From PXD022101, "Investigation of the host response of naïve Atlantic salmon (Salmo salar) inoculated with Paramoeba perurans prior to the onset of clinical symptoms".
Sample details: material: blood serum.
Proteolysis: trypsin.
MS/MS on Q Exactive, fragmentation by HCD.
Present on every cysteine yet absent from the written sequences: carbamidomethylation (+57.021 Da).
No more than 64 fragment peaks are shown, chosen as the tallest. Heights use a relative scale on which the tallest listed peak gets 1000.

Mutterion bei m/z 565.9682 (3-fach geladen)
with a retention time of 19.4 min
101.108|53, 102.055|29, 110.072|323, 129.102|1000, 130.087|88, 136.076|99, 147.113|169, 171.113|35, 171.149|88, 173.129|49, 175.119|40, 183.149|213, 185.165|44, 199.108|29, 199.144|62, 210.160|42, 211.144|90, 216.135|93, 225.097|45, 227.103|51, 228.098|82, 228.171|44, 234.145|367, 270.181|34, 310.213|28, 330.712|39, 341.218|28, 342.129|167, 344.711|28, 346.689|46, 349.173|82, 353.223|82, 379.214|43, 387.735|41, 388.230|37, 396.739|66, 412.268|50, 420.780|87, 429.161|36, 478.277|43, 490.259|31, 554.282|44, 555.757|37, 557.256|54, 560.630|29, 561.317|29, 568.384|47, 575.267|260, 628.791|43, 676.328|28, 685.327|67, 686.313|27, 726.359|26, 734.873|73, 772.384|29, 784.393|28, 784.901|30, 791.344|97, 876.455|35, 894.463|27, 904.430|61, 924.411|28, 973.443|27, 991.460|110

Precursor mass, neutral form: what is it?
Mass (neutral) 1694.883 Da, computed as (m/z − 1.00728) × 3.

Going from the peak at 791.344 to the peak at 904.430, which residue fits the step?
Between the peaks lies a gap of 113.086, matching leucine or isoleucine (L/I), for which the residue mass is 113.084.

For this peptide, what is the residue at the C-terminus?
Residue: lysine (K).

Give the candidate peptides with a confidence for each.
KVVLGAHSLSEPEDSK (confidence 99%)

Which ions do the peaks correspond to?
129.10 y1-H2O+
234.15 y2+
110.07 immonium H
575.27 y5+
147.11 y1+
342.13 int(PED)
991.46 y9+
791.34 y7+
216.14 y2-H2O+
211.14 b2-NH3+
130.09 y1-NH3+
171.15 int(VV-CO)
353.22 b7++
349.17 y3+
734.87 y14++
685.33 y13++
396.74 b8++
199.14 int(VV)
904.43 y8+
557.26 y5-H2O+
101.11 a1+
227.10 int(EP)
568.38 b6+
225.10 int(HS)
228.17 b2+
628.79 y12++
210.16 b2-H2O+
387.74 b8-H2O++
555.76 y10-H2O++
388.23 b8-NH3++
429.16 int(PEDS)
171.11 int(LG)
270.18 int(VLG)
784.90 y15++ M+1
561.32 b11++
199.11 int(EP-CO)
102.06 immonium E
341.22 int(VLGA)
676.33 y13-H2O++
310.21 b3-NH3+
344.71 b7-NH3++
784.39 y15++
973.44 y9-H2O+
726.36 y14-NH3++

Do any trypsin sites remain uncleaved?
It contains 1, located after K1.

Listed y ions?
y1, y2, y3, y5, y7, y8, y9, y12, y13, y14 and y15.